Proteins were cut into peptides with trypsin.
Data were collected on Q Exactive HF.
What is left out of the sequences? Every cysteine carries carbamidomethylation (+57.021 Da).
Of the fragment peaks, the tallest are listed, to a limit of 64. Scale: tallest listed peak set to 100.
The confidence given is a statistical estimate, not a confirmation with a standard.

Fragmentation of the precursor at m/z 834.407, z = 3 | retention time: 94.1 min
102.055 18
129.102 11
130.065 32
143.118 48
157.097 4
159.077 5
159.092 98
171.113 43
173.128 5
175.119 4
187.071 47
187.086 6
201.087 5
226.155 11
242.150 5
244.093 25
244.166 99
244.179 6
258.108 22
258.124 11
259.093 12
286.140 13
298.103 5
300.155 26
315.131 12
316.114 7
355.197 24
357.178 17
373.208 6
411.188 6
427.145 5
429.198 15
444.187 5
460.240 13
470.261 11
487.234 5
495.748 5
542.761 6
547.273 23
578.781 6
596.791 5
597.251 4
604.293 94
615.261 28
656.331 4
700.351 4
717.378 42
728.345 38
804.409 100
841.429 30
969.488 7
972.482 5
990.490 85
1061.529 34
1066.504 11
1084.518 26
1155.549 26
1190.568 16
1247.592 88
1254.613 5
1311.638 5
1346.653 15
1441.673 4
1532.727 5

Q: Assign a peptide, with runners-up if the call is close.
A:
1. AVEEGELLQDAVGEAWSLGSSEPK | firm

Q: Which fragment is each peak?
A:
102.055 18 imm E
129.102 11 y1-H2O
130.065 32 ?
143.118 48 a2
157.097 4 int VG
159.077 5 int EG-CO
159.092 98 imm W
171.113 43 b2
173.128 5 ?
175.119 4 ?
187.071 47 int EG
187.086 6 ?
201.087 5 int EA
226.155 11 y2-H2O
242.150 5 int LQ
244.093 25 int QD
244.166 99 y2
244.179 6 ?
258.108 22 int GEA
258.124 11 int AW
259.093 12 int EE
286.140 13 int DAV
298.103 5 int EEG-H2O
300.155 26 b3
315.131 12 int QDA
316.114 7 int EEG
355.197 24 y3-H2O
357.178 17 int LQD
373.208 6 y3
411.188 6 b4-H2O
427.145 5 ?
429.198 15 b4
444.187 5 int GEAW
460.240 13 y4
470.261 11 int LLQD
487.234 5 y9-NH3(2+)
495.748 5 y9(2+)
542.761 6 ?
547.273 23 y5
578.781 6 ?
596.791 5 ?
597.251 4 b6-H2O
604.293 94 y6
615.261 28 b6
656.331 4 ?
700.351 4 y7-NH3
717.378 42 y7
728.345 38 b7
804.409 100 y8
841.429 30 b8
969.488 7 b9
972.482 5 y9-H2O
990.490 85 y9
1061.529 34 y10
1066.504 11 b10-H2O
1084.518 26 b10
1155.549 26 b11
1190.568 16 y11
1247.592 88 y12
1254.613 5 b12
1311.638 5 b13
1346.653 15 y13
1441.673 4 ?
1532.727 5 y15

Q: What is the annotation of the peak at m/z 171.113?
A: At m/z 171.113 the ion is b2, which denotes the first 2 residues (AV), charge 1+.

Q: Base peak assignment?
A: m/z 804.409 is assigned as y8, that is, the last 8 residues (SLGSSEPK), charge 1+.

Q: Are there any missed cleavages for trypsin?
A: No missed cleavages.

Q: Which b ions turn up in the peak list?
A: b2, b3, b4, b6, b7, b8, b9, b10, b11, b12 and b13.